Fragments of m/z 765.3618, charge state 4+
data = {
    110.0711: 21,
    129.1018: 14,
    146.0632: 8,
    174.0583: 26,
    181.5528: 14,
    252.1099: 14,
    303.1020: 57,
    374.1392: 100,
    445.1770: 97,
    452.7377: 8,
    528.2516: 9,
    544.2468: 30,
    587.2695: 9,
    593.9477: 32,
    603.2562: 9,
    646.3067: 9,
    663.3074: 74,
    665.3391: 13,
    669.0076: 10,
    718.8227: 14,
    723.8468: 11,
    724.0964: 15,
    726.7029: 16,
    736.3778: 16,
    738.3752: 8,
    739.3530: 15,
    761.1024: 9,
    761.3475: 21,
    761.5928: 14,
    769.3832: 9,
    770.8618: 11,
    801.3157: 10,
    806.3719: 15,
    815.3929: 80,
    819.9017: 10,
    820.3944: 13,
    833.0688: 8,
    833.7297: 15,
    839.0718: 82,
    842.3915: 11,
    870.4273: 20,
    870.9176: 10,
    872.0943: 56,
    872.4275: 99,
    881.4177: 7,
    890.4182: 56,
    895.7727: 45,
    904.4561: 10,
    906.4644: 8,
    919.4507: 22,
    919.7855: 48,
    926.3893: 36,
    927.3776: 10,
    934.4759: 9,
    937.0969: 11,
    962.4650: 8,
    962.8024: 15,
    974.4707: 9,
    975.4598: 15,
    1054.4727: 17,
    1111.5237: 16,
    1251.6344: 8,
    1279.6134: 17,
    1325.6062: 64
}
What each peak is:
110.0711,imm(H)
146.0632,a(1)
174.0583,b(1)
252.1099,int HN
303.1020,b(2)
374.1392,b(3)
445.1770,b(4)
544.2468,b(5)
593.9477,y(17)+++
663.3074,y(12)++
718.8227,y(13)-NH3++
739.3530,y(6)
761.1024,p-NH3++++
761.3475,p-NH3++++ iso1
761.5928,p-NH3++++ iso2
806.3719,y(15)++
815.3929,y(24)+++
839.0718,y(25)+++
872.0943,y(26)+++
872.4275,y(26)+++ iso1
881.4177,y(17)-H2O++
890.4182,y(17)++
895.7727,y(27)+++
906.4644,y(8)-H2O
919.4507,y(28)+++
919.7855,y(28)+++ iso1
962.4650,y(29)+++
962.8024,y(29)+++ iso1
974.4707,y(19)++
1111.5237,b(11)
1279.6134,b(13)
1325.6062,y(12)
Interpretation: [+42.0106]-MEAAVAPGRDAPAPAASQPSGC[+57.0215]GKHNSPER (probable)
Error: +1.2 ppm
Cleavages seen: 11 of 29
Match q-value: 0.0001
Source protein: Selenocysteine lyase (SCLY, Q96I15)
Position in protein: 1-30
Organism: Homo sapiens
Precursor neutral mass: 3057.418 Da
Order not fixed by the main ion series: P7-A11, P12-A13, P14-A15, A16-Q18, P19-K24, H25-R30

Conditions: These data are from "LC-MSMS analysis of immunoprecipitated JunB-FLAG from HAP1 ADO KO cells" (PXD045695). Derived from Homo sapiens. Recorded for this sample: strain: HAP1; material: cells; genotype: ADO knockout, transfected with JUNB-FLAG plasmid; health: chronic myelogenous leukemia derived cell line; treatment: non-targeting control siRNA; dose: 25 nM siRNA; medium: IMDM; extract: JUNB-FLAG immunoprecipitation (Flag-Trap), Arg-C digest. Instrument and fragmentation method: Orbitrap Eclipse, HCD.